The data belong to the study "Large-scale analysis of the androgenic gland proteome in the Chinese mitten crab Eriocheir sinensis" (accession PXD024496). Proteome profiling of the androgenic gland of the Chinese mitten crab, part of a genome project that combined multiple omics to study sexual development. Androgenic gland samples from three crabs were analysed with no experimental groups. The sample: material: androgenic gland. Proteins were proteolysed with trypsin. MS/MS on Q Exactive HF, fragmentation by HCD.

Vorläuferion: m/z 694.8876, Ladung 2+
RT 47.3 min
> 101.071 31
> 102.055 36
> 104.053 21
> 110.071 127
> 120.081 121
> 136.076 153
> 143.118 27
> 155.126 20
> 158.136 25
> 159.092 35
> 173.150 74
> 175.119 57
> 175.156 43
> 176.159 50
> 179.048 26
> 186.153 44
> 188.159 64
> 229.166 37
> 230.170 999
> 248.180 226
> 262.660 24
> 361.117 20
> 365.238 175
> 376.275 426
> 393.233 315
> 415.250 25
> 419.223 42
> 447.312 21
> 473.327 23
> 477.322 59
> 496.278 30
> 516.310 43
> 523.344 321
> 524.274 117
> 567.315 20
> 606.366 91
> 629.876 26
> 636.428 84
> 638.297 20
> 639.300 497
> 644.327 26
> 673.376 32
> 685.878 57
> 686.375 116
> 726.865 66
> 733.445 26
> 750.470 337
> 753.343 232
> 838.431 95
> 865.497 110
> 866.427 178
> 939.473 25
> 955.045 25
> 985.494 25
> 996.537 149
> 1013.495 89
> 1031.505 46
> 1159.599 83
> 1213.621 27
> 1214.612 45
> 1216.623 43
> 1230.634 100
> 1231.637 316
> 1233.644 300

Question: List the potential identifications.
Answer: [TMT6plex]-YMDNIFK[TMT6plex] (99%)

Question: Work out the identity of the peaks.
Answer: 230.17 [tag ion], 639.30 [b3], 376.28 [y1], 750.47 [y4], 523.34 [y2], 393.23 [b1], 753.34 [b4], 866.43 [b5], 365.24 [a1], 136.08 [immonium Y], 996.54 [y6], 120.08 [immonium F], 524.27 [b2], 686.38 [parent-NH3++], 865.50 [y5], 838.43 [a5], 1013.50 [b6], 636.43 [y3], 685.88 [parent-H2O++], 496.28 [a2], 733.45 [y4-NH3], 985.49 [a6], 104.05 [immonium M], 361.12 [internal MDN]

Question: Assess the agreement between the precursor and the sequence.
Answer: Theoretical m/z = 694.8861, thus error = +2.2 ppm.

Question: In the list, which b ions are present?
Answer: b1, b2, b3, b4, b5 and b6.

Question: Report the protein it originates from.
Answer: Hemocyanin subunit 1 (A0A8K1X2Y2), residues 384 to 390.

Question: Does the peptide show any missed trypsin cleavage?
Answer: No missed sites.